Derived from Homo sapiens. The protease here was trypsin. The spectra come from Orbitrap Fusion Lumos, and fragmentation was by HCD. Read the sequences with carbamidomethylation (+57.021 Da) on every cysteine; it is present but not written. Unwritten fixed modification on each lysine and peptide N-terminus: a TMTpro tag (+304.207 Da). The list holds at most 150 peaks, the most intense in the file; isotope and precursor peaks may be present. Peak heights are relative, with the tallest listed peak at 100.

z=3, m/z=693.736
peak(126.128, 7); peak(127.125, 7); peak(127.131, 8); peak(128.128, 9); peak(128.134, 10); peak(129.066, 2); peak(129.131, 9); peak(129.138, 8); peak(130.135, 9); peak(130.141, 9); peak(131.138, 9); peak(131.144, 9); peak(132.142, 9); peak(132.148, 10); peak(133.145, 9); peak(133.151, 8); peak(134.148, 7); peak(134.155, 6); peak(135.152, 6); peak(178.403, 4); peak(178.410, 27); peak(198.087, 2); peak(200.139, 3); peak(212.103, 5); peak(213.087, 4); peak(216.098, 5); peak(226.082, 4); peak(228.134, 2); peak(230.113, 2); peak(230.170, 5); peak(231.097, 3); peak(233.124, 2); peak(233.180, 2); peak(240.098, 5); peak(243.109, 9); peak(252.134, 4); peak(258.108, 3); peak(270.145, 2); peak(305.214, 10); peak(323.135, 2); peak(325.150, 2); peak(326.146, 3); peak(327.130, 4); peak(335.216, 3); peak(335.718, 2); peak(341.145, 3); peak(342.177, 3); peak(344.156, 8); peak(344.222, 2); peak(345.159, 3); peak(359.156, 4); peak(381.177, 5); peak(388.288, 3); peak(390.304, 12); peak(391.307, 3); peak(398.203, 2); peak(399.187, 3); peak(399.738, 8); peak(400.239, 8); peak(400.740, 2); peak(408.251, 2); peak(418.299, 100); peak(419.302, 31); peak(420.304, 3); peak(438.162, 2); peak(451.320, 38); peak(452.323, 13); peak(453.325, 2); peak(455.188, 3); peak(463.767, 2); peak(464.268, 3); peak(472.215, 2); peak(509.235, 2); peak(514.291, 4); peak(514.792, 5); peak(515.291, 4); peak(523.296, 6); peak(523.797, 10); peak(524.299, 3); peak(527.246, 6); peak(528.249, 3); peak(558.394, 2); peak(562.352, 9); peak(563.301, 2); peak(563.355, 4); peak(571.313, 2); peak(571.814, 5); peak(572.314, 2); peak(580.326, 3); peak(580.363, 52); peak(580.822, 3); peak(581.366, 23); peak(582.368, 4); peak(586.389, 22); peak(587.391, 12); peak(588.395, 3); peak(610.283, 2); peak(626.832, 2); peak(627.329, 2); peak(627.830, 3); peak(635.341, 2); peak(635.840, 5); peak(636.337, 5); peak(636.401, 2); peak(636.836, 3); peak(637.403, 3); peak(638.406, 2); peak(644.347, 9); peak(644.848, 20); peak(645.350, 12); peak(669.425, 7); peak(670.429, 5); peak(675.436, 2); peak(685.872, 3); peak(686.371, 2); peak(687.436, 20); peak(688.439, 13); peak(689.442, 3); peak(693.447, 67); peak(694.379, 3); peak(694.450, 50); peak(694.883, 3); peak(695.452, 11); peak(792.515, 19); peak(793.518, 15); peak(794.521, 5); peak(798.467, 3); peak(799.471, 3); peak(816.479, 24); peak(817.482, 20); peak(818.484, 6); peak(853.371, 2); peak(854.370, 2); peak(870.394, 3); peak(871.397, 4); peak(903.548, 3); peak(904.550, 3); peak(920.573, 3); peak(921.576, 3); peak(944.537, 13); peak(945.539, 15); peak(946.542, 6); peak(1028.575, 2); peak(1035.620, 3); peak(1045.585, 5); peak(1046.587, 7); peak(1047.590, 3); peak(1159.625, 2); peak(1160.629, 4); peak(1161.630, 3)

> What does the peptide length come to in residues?
A total of 13 residues.

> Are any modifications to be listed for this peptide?
No, nothing to report.

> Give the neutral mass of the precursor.
2078.186 Da, which is the difference m/z − 1.00728 multiplied by 3.

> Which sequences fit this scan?
IPATEQTNQVIEK, high

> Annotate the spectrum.
b1+ 418.299; y2+ 580.363; y1+ 451.320; b1+ 13C 419.302; b5+ 816.479; y2+ 13C 581.366; b3+ 586.389; b5+ 13C 817.482; b4+ 687.436; y4+ 792.515; y4+ 13C 793.518; b6+ 13C 945.539; y1+ 13C 452.323; b4+ 13C 688.439; b6+ 944.537; a1+ 390.304; b3+ 13C 587.391; intact tag 305.214; reporter ion 132.148; reporter ion 128.134; reporter ion 133.145; internal NQ 243.109; reporter ion 130.141; reporter ion 131.144; reporter ion 130.135; reporter ion 129.131; reporter ion 132.142; reporter ion 131.138; reporter ion 128.128; y2-H2O+ 562.352; reporter ion 133.151; reporter ion 129.138; internal QTN 344.156; reporter ion 127.131; b4-H2O+ 669.425; reporter ion 127.125; reporter ion 134.148; reporter ion 126.128; b5+ 13C2 818.484; internal PATEQ 527.246; reporter ion 135.152; b6+ 13C2 946.542; reporter ion 134.155; internal TN 216.098; b7+ 1045.585; b4-H2O+ 13C 670.429; internal EQ-H2O 240.098; y4+ 13C2 794.521; internal QT-H2O 212.103; y2+ 13C2 582.368; y2-H2O+ 13C 563.355; internal PAT-H2O 252.134; internal TEQ 359.156; internal TE-H2O 213.087; internal EQ 258.108; internal QV-CO 200.139; internal NQV 342.177; y5+ 13C 921.576; b1+ 13C2 420.304; a1+ 13C 391.307; internal PATEQ 13C 528.249; y5-NH3+ 13C 904.550; y5+ 920.573; internal TE 231.097; internal TEQ-H2O 341.145; internal PATE 399.187; b5-H2O+ 798.467; internal QTN 13C 345.159; y5-NH3+ 903.548; internal QTN-H2O 326.146; b3+ 13C2 588.395; b5-H2O+ 13C 799.471; b4+ 13C2 689.442; internal PAT 270.145; b8+ 1159.625; y3-H2O+ 675.436; internal TN-H2O 198.087; internal QT 230.113; y1+ 13C2 453.325; internal QV 228.134; a3+ 558.394; internal QTNQ 472.215

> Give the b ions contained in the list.
b1, b3, b4, b5, b6, b7 and b8.

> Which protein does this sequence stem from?
Endoplasmic reticulum junction formation protein lunapark (LNPK, Q9C0E8), residues 370 to 382.

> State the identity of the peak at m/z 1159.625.
At m/z 1159.625 the ion is b8+, which denotes the first 8 residues (IPATEQTN), charge 1+.

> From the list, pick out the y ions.
y1, y2, y4 and y5.